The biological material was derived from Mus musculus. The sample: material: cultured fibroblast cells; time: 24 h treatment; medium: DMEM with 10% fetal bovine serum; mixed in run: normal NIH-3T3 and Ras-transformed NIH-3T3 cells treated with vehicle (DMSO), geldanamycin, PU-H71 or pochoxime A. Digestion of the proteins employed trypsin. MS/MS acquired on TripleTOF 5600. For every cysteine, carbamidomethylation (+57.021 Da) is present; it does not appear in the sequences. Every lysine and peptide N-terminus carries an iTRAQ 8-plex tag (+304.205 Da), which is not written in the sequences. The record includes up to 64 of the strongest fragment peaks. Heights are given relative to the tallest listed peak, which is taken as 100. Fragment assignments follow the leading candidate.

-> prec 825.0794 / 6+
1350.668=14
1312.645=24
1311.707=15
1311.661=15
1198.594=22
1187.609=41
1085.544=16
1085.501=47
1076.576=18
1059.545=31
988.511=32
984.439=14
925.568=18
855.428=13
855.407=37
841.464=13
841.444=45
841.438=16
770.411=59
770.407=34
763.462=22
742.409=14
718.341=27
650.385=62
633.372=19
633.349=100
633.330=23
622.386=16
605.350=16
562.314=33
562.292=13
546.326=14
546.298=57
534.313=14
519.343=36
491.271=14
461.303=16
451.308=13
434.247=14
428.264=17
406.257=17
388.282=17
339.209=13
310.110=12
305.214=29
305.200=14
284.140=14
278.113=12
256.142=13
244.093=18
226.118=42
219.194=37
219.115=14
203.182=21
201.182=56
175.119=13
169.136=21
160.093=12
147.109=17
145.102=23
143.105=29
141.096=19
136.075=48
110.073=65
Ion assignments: 175.12 (y1 +R), 546.30 (y5), 718.34 (y7 +GD), 855.41 (y8 +H), 984.44 (y9 +E), 1085.50 (y10 +T), 1198.59 (y11 +I), 1311.66 (y12 +L), 434.25 (b1 +E), 491.27 (b2 +G), 562.31 (b3 +A), 633.35 (b4 +A), 770.41 (b5 +H), 841.44 (b6 +A), 988.51 (b7 +F), 1059.55 (b8 +A), 1187.61 (b9 +Q), 1350.67 (b10 +Y), 406.26 (a1), 534.31 (a3), 742.41 (a5), 244.09 (DQ internal), 278.11 (YN internal), 110.07 (imm H), 136.08 (imm Y), 305.21 (cleaved tag)
Top hit: EGAAHAFAQYNMDQFTPVKIEGYDDQVLITEHGDLGNSR [90%]
Modifications: only the fixed ones
Formula: C203[13C]14H330N58[15N]2O70S
Calculated mass: 4944.4238 Da
Intensity explained: 51%
Bond coverage: 18 of 38
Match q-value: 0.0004
Residues whose order the peaks leave open: N11-V27, G33-D34, L35-S38